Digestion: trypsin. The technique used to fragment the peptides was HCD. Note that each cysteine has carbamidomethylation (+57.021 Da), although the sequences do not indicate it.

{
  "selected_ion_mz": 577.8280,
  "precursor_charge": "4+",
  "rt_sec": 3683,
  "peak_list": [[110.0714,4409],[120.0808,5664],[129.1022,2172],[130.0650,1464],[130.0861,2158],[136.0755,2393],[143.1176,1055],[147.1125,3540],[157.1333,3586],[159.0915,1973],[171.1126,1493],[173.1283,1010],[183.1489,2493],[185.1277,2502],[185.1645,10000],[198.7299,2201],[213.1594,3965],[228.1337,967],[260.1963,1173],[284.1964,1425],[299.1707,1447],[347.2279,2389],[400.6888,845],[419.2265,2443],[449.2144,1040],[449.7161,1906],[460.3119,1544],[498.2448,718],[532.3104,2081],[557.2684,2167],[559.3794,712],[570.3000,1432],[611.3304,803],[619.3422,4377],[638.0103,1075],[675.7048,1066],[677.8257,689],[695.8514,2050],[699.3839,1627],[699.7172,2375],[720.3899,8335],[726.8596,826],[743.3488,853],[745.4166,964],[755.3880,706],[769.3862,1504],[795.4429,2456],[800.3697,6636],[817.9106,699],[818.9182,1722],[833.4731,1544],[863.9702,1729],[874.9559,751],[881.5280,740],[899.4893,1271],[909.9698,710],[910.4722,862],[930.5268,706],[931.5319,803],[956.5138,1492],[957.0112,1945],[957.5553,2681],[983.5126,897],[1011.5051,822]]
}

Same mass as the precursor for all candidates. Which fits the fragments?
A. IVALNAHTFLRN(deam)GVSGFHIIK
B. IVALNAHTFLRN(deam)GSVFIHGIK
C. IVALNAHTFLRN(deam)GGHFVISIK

(C)
Counting the matched b and y ions gives 12 for A, 12 for B and 15 for C.

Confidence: high, 99%
Peaks accounted for:
m/z 185.1645: a2
m/z 120.0808: Imm-F
m/z 110.0714: Imm-H
m/z 213.1594: b2
m/z 157.1333: int AL-CO
m/z 147.1125: y1
m/z 957.5553: y9
m/z 185.1277: int AL
m/z 795.4429: y14++
m/z 347.2279: y3
m/z 699.7172: y19+++ isotope
m/z 129.1022: y1-H2O
m/z 130.0861: y1-NH3
m/z 957.0112: y17++ isotope
m/z 863.9702: y15++
m/z 699.3839: y19+++
m/z 460.3119: y4
m/z 171.1126: int VA
m/z 956.5138: y17++
m/z 299.1707: int ALN
m/z 284.1964: b3
m/z 899.4893: y16++
m/z 260.1963: y2
m/z 638.0103: y17+++
m/z 675.7048: y18+++
m/z 143.1176: int VA-CO
m/z 228.1337: int LN
m/z 559.3794: y5